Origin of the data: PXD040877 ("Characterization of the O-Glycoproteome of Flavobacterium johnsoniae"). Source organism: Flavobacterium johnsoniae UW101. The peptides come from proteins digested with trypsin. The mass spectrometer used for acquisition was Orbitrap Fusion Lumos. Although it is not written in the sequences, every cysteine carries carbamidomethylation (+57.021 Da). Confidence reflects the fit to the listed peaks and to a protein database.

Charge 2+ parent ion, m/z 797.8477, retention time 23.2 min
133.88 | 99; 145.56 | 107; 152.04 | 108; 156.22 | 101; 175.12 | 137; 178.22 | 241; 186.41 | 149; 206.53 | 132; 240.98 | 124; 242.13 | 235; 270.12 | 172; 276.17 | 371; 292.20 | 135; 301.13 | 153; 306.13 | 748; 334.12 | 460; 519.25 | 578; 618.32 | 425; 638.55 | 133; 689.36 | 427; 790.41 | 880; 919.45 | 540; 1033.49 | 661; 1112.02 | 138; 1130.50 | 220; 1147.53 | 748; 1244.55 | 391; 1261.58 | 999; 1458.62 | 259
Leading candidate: M(ox)WNNNETAVNETR (99%)
Formula: C64H99N21O25S; Calculated mass: 1593.6842 Da; Error: -2.1 ppm; Protein match: Uncharacterized protein (Fjoh_2059, A5FI83); Protein positions: 2445-2457; Protein's organism: Flavobacterium johnsoniae; Measured neutral mass: 1593.681 Da; Order not fixed by the main ion series: M1-W2, N10-E11
Peak identities: 175.12 y1; 270.12 b2-CH4SO; 276.17 y2; 301.13 internal-WN; 306.13 a2; 334.12 b2; 519.25 y4; 618.32 y5; 689.36 y6; 790.41 y7; 919.45 y8; 1033.49 y9; 1130.50 y10-NH3; 1147.53 y10; 1244.55 y11-NH3; 1261.58 y11